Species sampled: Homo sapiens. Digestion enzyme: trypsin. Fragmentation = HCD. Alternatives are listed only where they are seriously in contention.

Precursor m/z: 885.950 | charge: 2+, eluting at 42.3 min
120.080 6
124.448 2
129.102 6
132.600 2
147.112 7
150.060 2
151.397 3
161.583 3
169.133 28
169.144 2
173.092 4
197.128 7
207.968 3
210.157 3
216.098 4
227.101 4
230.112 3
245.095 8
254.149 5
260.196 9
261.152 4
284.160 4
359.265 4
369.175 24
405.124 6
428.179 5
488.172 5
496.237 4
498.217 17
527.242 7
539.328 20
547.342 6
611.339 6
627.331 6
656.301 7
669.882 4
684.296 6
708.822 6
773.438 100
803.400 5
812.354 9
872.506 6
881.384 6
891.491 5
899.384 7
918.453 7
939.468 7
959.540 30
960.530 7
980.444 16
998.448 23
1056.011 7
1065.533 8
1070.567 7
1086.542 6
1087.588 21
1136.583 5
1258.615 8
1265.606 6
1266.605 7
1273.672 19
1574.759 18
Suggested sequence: PVGDQ(deam)WQSVPESTVLK, 99%
PTMs: deamidation on Q5
Elemental formula: C79H123N19O27
Share of listed intensity explained: 69%
Organism: Homo sapiens
Neutral mass: 1769.885 Da
Order not shown by the fragments: P1-V2, P10-E11, S12-T13
Fragment assignments: 147.112 (y1), 260.196 (y2), 359.265 (y3), 547.342 (y5), 773.438 (y7), 872.506 (y8), 959.540 (y9), 1087.588 (y10), 1273.672 (y11), 1574.759 (y14), 197.128 (b2), 254.149 (b3), 369.175 (b4), 498.217 (b5), 684.296 (b6), 812.354 (b7), 899.384 (b8), 998.448 (b9), 129.102 (y1-18), 1070.567 (y10-17), 881.384 (b8-18), 980.444 (b9-18), 169.133 (a2), 656.301 (a6), 216.098 (QS internal), 227.101 (PE internal), 284.160 (SVP internal), 488.172 (GDQ(deam)W internal), 627.331 (PESTVL internal)